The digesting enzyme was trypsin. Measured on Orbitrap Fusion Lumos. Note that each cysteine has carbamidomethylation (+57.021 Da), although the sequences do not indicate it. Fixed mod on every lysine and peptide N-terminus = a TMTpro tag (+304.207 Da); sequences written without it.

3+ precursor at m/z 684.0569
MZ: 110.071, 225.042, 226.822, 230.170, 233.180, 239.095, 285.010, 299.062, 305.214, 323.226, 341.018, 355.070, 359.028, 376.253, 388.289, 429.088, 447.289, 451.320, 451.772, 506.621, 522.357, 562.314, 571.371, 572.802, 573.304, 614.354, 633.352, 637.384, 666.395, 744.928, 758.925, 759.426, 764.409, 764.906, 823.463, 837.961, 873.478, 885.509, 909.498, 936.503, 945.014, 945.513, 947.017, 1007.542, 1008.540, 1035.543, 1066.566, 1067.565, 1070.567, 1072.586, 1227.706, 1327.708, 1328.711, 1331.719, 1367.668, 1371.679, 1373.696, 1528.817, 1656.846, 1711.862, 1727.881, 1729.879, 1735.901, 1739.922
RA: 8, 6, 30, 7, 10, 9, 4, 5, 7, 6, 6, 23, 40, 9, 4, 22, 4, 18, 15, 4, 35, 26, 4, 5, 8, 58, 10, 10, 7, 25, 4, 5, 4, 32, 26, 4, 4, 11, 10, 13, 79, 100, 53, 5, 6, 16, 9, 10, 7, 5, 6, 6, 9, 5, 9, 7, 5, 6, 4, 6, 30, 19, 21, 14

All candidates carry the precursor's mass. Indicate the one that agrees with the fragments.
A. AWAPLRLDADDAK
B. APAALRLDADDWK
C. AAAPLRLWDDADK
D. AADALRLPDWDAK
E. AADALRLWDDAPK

D fits best. How many b and y ions does each candidate match? 11 for A, 3 for B, 5 for C, 16 for D and 9 for E.

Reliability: 0.99
Fragment ions:
451.320 → y1
522.357 → y2
637.384 → y3
823.463 → y4
1035.543 → y6
744.928 → y10++
837.961 → y12++
376.253 → b1
447.289 → b2
562.314 → b3
633.352 → b4
451.772 → b6++
1227.706 → b9
614.354 → b9++
1528.817 → b11
764.906 → b11++
885.509 → b6-NH3
305.214 → cleaved tag